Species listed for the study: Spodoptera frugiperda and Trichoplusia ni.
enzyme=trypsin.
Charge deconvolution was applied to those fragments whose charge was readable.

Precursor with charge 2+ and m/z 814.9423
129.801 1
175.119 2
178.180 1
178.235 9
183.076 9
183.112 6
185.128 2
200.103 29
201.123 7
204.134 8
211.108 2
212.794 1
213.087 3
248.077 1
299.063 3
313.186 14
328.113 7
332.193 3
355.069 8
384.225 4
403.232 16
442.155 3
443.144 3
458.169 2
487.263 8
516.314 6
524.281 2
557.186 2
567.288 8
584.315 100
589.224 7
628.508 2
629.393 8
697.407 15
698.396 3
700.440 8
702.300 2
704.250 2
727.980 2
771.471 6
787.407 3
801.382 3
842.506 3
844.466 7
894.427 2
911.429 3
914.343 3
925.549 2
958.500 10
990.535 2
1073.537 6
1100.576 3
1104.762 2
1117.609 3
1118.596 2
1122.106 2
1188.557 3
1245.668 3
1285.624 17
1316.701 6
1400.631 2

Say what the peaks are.
y2 +GK 204.13
y3 +Q 332.19
y4 +A 403.23
y5 +I 516.31
y6 +L 629.39
y7 +A 700.44
y8 +A 771.47
y9 +A 842.51
y11 +QM[+15.9949] 1117.61
y12 +Q 1245.67
y13 +A 1316.70
b2 +AQ 200.10
b3 +I 313.19
b4 +A 384.23
y10-CH4SO 925.55
y11-NH3 1100.58
b2-NH3 183.08
b9-H2O 911.43

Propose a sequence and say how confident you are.
AQIAQQM[+15.9949]AAALIAQGK, secure

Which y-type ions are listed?
y2, y3, y4, y5, y6, y7, y8, y9, y11, y12 and y13.

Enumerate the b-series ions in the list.
b2, b3 and b4.

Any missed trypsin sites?
No.